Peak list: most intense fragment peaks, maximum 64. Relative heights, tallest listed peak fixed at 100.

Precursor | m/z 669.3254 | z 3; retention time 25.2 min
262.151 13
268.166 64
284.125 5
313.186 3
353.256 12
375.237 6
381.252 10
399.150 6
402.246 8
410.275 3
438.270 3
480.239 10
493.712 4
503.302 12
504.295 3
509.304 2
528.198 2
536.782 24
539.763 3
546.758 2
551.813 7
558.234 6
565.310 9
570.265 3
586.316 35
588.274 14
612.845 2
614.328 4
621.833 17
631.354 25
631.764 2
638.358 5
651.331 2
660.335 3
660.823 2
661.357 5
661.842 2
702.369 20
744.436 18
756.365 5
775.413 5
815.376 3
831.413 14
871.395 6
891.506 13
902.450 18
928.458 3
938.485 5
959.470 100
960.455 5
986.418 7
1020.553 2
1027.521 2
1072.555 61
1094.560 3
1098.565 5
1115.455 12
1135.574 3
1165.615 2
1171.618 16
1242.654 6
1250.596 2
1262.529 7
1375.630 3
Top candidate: GRGETSPADDEFLQQLSR [confident, 99%]
Modified residues: none; Chemical formula: C83H132N26O32; Monoisotopic mass: 2004.9501 Da; Mass error: +2.1 ppm; Matched intensity: 24%; Bonds covered: 9 of 17; Order not fixed by the main ion series: G1-S6, P7-A8, S17-R18
Peaks accounted for:
262.151 13 y2+
268.166 64 n/a
284.125 5 int PAD
313.186 3 n/a
353.256 12 n/a
375.237 6 y3+
381.252 10 n/a
399.150 6 int PADD
402.246 8 n/a
410.275 3 n/a
438.270 3 n/a
480.239 10 n/a
493.712 4 b10++
503.302 12 n/a
504.295 3 n/a
509.304 2 n/a
528.198 2 int PADDE
536.782 24 n/a
539.763 3 n/a
546.758 2 n/a
551.813 7 n/a
558.234 6 b11++
565.310 9 n/a
570.265 3 b6-H2O+
586.316 35 n/a
588.274 14 b6+
612.845 2 n/a
614.328 4 y5-NH3+
621.833 17 n/a
631.354 25 y5+
631.764 2 b12++
638.358 5 n/a
651.331 2 n/a
660.335 3 n/a
660.823 2 n/a
661.357 5 n/a
661.842 2 n/a
702.369 20 n/a
744.436 18 y6+
756.365 5 b8+
775.413 5 n/a
815.376 3 n/a
831.413 14 n/a
871.395 6 b9+
891.506 13 y7+
902.450 18 n/a
928.458 3 n/a
938.485 5 n/a
959.470 100 n/a
960.455 5 n/a
986.418 7 b10+
1020.553 2 y8+
1027.521 2 n/a
1072.555 61 n/a
1094.560 3 n/a
1098.565 5 n/a
1115.455 12 b11+
1135.574 3 y9+
1165.615 2 n/a
1171.618 16 n/a
1242.654 6 n/a
1250.596 2 y10+
1262.529 7 b12+
1375.630 3 b13+

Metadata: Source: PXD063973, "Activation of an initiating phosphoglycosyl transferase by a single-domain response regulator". The sample material stems from Myxococcus xanthus DK 1622. Experimental condition: strain: DK1622 background; material: cells. The digest was prepared with trypsin. The fragmentation method was HCD, and the measurements were made on Orbitrap Exploris 480.